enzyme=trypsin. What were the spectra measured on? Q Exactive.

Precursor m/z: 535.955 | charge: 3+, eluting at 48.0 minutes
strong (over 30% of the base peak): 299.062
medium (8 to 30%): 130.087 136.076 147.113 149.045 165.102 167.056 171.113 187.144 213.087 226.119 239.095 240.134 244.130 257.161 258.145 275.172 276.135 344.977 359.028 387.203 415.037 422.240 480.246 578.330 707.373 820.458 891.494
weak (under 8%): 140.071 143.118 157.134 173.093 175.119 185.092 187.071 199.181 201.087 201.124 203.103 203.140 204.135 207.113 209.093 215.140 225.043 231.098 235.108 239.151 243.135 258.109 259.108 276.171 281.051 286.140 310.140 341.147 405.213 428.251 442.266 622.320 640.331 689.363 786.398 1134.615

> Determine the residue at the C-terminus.
K, lysine.

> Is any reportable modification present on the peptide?
No, none to report.

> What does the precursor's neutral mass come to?
From (m/z − 1.00728) × 3 we get 1604.843 Da.

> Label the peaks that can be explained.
[(147.113, "y1 +K"), (275.172, "y2 +Q"), (422.240, "y3 +F"), (578.330, "y5 +GV"), (707.373, "y6 +E"), (820.458, "y7 +L"), (891.494, "y8 +A"), (1134.615, "y10 +DK"), (258.109, "b3 +GAE"), (786.398, "b8"), (130.087, "y1-NH3"), (257.161, "y2-H2O"), (258.145, "y2-NH3"), (405.213, "y3-NH3"), (689.363, "y6-H2O"), (341.147, "b4-H2O"), (286.140, "int EGV"), (428.251, "int IDKA"), (442.266, "int KALE")]

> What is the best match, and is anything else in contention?
GAETIDKALEGVFQK (prob. 0.99)

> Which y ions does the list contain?
y1, y2, y3, y5, y6, y7, y8 and y10.